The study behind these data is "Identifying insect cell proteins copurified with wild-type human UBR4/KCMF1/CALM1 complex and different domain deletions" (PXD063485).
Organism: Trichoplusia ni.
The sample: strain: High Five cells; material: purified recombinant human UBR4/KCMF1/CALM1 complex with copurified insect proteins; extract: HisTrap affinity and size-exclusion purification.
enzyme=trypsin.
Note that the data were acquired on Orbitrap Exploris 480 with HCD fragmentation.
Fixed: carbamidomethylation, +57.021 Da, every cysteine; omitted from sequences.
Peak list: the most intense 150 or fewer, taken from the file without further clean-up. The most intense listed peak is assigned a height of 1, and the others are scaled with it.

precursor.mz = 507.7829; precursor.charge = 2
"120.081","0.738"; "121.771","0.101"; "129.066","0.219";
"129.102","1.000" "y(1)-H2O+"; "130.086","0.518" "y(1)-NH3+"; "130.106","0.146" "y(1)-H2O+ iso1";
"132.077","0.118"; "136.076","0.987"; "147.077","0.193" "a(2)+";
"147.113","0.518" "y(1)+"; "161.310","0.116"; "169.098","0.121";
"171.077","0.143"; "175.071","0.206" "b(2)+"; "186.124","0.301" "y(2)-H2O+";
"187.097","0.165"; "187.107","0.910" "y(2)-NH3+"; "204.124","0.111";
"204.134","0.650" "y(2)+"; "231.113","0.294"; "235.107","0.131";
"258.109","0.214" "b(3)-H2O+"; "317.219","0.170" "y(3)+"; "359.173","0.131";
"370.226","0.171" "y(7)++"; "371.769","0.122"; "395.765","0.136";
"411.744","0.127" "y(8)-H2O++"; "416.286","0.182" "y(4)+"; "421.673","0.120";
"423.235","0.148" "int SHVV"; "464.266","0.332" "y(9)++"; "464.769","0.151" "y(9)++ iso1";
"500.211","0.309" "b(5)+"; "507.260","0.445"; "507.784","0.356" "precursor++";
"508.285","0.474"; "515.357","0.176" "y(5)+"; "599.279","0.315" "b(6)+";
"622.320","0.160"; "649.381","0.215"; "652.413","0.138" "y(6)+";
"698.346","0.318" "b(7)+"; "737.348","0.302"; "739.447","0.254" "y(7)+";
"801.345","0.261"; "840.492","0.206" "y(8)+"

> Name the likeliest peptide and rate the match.
1) SSTSHVVLGK 0.99

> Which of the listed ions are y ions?
y1, y2, y3, y4, y5, y6, y7, y8 and y9.

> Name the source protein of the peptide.
Nucleolar protein dao-5-like isoform X1 (LOC113495601, A0A7E5VPV7), residues 128 to 137 (shared; other genes: 1).

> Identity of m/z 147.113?
The ion at m/z 147.113 is y(1)+, corresponding to the last residue (K), charge 1+.